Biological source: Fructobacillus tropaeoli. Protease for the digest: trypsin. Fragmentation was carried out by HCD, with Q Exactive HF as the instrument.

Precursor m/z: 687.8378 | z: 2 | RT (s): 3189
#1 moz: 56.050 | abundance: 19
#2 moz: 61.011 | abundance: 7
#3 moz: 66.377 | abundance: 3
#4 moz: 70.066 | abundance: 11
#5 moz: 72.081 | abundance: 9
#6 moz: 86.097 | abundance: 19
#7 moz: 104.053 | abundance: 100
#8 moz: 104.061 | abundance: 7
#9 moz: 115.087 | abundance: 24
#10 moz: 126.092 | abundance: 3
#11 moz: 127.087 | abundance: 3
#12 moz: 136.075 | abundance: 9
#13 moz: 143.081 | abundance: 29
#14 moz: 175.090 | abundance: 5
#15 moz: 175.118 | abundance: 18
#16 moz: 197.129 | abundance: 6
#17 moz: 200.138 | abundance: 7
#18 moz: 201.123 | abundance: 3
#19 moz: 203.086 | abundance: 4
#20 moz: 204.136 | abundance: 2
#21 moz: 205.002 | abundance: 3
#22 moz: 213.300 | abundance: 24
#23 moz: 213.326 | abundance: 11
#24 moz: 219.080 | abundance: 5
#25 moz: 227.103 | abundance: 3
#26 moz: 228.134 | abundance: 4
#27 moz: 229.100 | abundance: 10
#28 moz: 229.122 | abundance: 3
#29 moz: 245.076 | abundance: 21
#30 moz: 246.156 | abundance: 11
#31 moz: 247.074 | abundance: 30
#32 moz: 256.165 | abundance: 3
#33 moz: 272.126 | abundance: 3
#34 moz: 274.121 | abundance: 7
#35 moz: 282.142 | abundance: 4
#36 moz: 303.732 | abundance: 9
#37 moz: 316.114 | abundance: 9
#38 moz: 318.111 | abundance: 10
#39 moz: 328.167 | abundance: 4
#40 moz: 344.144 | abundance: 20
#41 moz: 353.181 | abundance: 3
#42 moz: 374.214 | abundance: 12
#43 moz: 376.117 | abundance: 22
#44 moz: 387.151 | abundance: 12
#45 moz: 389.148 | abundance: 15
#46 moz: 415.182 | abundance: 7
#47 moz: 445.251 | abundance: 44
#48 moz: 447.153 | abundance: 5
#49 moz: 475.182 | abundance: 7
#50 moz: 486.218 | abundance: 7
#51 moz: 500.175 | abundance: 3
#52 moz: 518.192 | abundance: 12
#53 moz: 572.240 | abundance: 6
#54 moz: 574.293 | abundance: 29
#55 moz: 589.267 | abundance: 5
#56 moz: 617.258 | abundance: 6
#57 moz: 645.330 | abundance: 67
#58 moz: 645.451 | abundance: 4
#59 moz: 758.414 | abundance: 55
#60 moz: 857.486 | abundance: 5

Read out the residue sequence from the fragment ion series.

The precursor at m/z 687.8378 with charge 2+ has a neutral mass of 1373.661 Da.

y ladder, starting at 19.018 for water plus a proton, read from the C-terminus:
y1 175.118: +156.100 = R
y2 246.156: +71.038 = A
y3 374.214: +128.058 = Q
y4 445.251: +71.037 = A
y5 574.293: +129.042 = E
y6 645.330: +71.037 = A
y7 758.414: +113.084 = L/I
y8 857.486: +99.072 = V
MH+ exceeds the last y ion by 517.18, corresponding to residues not identified by this step

b series from the N-terminal end, starting value H+ (1.007):
b2 143.081: +142.074 = tentatively A + A
b3 274.121: +131.040 = M
b4 389.148: +115.027 = D
b5 518.192: +129.044 = E
b6 617.258: +99.066 = V

Sequence with mass gaps: [142.074]MDEVLAEAQAR. Any L could be I.

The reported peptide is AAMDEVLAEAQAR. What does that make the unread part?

Gap 142.074 -> AA (142.074)
Total: 1373.661 Da calculated, 1373.661 Da from the precursor.

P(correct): 0.99
Peak annotations: imm(M) = 104.053, y6 = 645.330, y7 = 758.414, y4 = 445.251, internal MD = 247.074, y5 = 574.293, b2 = 143.081, a2 = 115.087, internal MDE = 376.117, internal DE = 245.076, internal DEV = 344.144, imm(L/I) = 86.097, y1 = 175.118, b4 = 389.148, b5 = 518.192, y3 = 374.214, y2 = 246.156, internal AMD = 318.111, imm(V) = 72.081, b3 = 274.121, internal MDEV = 475.182, b6 = 617.258, internal AM-CO = 175.090, internal AMDE = 447.153, y8 = 857.486, a6 = 589.267, internal MD-CO = 219.080, internal AM = 203.086, b5-H2O = 500.175, internal AEA = 272.126